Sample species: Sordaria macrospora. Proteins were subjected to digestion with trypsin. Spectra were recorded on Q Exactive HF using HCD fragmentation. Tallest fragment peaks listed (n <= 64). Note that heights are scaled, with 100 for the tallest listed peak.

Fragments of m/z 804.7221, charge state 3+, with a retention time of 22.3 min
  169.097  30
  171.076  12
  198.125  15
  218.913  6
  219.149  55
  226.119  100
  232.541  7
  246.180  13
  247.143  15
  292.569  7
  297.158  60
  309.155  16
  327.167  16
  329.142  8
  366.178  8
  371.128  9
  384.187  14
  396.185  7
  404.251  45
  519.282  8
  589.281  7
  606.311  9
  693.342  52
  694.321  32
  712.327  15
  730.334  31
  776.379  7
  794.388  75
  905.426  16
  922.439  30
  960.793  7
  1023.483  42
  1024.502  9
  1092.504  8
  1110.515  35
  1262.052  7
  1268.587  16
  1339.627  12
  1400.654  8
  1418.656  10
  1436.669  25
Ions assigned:
ion	m/z
y2	246.180
y4	404.251
y5	519.282
y6	606.311
y7	693.342
y8	794.388
y9	922.439
y10	1023.483
y11	1110.515
y13	1268.587
y14	1339.627
y15	1436.669
b2	247.143
b9	905.426
y6-17	589.281
y8-18	776.379
y11-18	1092.504
y15-18	1418.656
a2	219.149
internal AP	169.097
internal PQ-28	198.125
internal PQ	226.119
internal SAPA	327.167
internal PQAS	384.187
Possible sequences:
  FVPQASTSSAPAGTSTQTSSDGTVK (prob. 0.99)
Molecular formula: C100H162N28O41
Monoisotopic mass: 2411.1452 Da
Mass error: -0.3 ppm
Intensity explained: 72%
Cleavages seen: 14 of 24
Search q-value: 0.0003
Protein match: Activator of Hsp90 ATPase AHSA1-like N-terminal domain-containing protein (SMACR_00671, A0A8S8ZWQ8)
Position in protein: 165-189
Organism: Sordaria macrospora
Order not fixed by the main ion series: F1-V2, P3-S9, G13-T14, G22-T23, V24-K25